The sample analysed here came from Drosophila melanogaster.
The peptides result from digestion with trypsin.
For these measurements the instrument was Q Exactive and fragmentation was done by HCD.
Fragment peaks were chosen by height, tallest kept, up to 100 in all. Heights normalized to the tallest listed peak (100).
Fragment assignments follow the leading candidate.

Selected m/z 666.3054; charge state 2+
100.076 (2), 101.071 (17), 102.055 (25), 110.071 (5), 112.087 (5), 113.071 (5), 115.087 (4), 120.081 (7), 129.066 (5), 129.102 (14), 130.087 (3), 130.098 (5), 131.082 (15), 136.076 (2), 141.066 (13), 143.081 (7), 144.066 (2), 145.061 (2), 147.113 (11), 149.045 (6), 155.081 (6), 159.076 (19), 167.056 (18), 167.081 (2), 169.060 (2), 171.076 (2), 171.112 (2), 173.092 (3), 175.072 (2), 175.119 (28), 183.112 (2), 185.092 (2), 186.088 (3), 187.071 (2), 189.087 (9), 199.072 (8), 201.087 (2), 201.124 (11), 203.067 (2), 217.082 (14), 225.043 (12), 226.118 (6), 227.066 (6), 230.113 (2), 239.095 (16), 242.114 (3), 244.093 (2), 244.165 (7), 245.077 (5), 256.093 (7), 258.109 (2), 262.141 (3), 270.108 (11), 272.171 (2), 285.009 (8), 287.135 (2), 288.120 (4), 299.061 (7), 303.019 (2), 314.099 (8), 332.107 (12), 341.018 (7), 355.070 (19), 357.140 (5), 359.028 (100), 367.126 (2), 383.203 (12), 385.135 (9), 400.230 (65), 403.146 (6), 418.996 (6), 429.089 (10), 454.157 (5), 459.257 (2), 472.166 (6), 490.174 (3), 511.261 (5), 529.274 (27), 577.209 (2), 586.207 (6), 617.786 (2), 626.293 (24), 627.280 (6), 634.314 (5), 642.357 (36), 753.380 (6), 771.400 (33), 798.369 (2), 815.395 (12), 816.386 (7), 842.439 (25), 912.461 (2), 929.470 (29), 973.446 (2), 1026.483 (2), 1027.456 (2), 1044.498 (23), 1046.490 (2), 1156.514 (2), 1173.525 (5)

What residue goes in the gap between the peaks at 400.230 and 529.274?
The step is 129.044; glutamate (E) has residue mass 129.043 and matches it.

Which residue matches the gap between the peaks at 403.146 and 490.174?
The spacing of 87.028 matches serine (S), whose residue mass is 87.032.

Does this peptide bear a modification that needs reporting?
No, none.

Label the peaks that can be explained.
y1+ 175.12, y3+ 400.23, y4+ 529.27, y5+ 642.36, y6+ 771.40, y7+ 842.44, y8+ 929.47, y9+ 1044.50, b2+ 159.08, b3+ 288.12, b4+ 403.15, b5+ 490.17, y3-NH3+ 383.20, y4-H2O+ 511.26, y9-H2O+ 1026.48, y10-NH3+ 1156.51, b2-H2O+ 141.07, b3-H2O+ 270.11, b4-H2O+ 385.14, b5-H2O+ 472.17, a2+ 131.08, internal-AE-CO 173.09, internal-DS-CO 175.07, internal-SE-CO 189.09, internal-SE-H2O 199.07, internal-AE 201.09, internal-DS 203.07, internal-SE 217.08, internal-PQ 226.12, internal-ED-H2O 227.07, internal-ED 245.08, internal-SED-H2O 314.10, internal-SED 332.11, immonium Q 101.07, immonium E 102.06, immonium R-NH3 112.09

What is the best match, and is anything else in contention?
ASEDSAELEPQR
Match confidence: confident, 99%

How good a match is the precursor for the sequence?
The computed m/z is 666.3073; the error is therefore -2.9 ppm.